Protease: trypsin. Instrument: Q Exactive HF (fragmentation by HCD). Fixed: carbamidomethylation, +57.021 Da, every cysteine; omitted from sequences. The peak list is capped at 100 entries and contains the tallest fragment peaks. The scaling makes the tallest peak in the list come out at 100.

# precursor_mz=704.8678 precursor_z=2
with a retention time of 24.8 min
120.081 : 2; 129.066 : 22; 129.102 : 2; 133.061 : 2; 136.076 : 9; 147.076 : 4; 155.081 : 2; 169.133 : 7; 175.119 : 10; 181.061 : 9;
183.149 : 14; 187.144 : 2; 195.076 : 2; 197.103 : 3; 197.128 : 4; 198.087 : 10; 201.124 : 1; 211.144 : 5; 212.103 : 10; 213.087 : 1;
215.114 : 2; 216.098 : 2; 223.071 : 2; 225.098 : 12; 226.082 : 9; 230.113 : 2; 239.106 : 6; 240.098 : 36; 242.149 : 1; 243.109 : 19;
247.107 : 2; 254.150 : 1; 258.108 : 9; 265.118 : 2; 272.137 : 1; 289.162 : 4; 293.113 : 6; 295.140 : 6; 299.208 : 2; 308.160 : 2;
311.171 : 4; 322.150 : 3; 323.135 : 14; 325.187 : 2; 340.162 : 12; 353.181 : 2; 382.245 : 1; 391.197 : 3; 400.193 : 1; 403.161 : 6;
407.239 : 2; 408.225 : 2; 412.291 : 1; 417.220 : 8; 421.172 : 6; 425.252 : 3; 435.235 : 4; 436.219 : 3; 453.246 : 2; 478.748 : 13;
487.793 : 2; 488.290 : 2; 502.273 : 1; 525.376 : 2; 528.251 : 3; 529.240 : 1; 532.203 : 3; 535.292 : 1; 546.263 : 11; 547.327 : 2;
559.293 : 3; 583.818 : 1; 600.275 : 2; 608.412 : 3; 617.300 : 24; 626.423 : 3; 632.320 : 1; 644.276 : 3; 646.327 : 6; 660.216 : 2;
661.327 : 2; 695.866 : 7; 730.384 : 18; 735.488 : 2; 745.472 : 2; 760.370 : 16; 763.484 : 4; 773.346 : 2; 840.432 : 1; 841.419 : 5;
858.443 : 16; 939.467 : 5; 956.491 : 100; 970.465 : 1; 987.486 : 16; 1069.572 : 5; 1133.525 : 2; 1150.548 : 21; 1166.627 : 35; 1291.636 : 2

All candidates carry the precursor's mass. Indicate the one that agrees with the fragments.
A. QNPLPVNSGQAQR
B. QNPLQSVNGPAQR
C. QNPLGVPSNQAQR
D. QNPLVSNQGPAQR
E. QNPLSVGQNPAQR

A, which is QNPLPVNSGQAQR.

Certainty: near certain, 99%
Peak identities: {"175.119": "y1 +R", "502.273": "y4 +QAQ", "559.293": "y5 +G", "646.327": "y6 +S", "760.370": "y7 +N", "956.491": "y9 +PV", "478.748": "y9^2", "1069.572": "y10 +L", "535.292": "y10^2", "1166.627": "y11 +P", "583.818": "y11^2", "243.109": "b2 +QN", "340.162": "b3 +P", "453.246": "b4 +L", "939.467": "y9-NH3", "632.320": "y12-NH3^2", "225.098": "b2-H2O", "226.082": "b2-NH3", "322.150": "b3-H2O", "323.135": "b3-NH3", "435.235": "b4-H2O", "436.219": "b4-NH3", "215.114": "a2", "425.252": "a4", "695.866": "precursor-H2O^2", "169.133": "internal PV-CO", "183.149": "internal PL-CO", "197.128": "internal PV", "211.144": "internal PL", "212.103": "internal NP", "311.171": "internal PVN", "325.187": "internal NPL"}